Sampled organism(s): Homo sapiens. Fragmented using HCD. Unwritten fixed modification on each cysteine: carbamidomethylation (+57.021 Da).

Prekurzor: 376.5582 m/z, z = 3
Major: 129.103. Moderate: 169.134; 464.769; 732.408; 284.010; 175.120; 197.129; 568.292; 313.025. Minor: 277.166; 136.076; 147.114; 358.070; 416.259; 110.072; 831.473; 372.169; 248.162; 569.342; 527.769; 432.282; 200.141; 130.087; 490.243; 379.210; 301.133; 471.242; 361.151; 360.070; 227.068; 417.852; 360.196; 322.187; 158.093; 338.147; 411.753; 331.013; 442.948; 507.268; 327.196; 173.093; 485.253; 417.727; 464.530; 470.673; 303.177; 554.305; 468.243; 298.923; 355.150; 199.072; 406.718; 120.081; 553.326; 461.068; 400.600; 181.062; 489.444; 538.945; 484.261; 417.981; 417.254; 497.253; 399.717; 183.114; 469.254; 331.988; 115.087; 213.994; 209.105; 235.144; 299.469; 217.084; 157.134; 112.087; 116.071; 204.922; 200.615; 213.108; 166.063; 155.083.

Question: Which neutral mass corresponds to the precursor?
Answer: 1126.653 Da = 3 × (m/z − 1.00728).

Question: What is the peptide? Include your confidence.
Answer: AKPVYHAITK - very high, 99%

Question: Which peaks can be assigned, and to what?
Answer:
110.072  immonium H
116.071  y2-17(2+)
129.103  y1-18
130.087  y1-17
136.076  immonium Y
147.114  y1
183.114  b2-17
200.141  b2
248.162  y2
322.187  HAI internal
360.196  PVY internal
372.169  YHA internal
432.282  y4
464.769  y8(2+)
485.253  YHAI internal
497.253  PVYH internal
568.292  PVYHA internal
569.342  y5
732.408  y6
831.473  y7